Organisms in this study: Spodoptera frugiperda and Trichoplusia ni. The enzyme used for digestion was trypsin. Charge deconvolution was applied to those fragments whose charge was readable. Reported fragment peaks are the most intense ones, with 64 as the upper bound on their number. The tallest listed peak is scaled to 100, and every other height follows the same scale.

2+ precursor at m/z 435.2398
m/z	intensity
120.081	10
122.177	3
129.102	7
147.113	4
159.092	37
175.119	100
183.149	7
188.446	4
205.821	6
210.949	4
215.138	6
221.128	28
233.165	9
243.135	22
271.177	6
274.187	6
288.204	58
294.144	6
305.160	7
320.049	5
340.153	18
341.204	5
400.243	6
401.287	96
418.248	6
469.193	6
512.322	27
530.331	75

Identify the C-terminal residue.
R = arginine.

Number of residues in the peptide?
7 residues in total.

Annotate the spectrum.
175.119  y1
401.287  y3
530.331  y4
288.204  y2
512.322  y4-H2O
243.135  int(LE)
340.153  b3
271.177  y2-NH3
469.193  b4
215.138  int(LE-CO)

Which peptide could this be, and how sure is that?
1. [Gln->pyro-Glu]-QDLELIR 0.85
2. something unlisted 0.15

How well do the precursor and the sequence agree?
The theoretical value, m/z 435.2400, yields a relative error of -0.4 ppm.

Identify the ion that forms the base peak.
m/z 175.119 is due to y1, that is, the last residue (R), charge 1+.

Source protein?
Ribosome biogenesis protein BOP1 homolog (LOC113506586, A0A7E5WWI9, Trichoplusia ni), residues 265 to 271 (not unique: other genes encoding it, 3).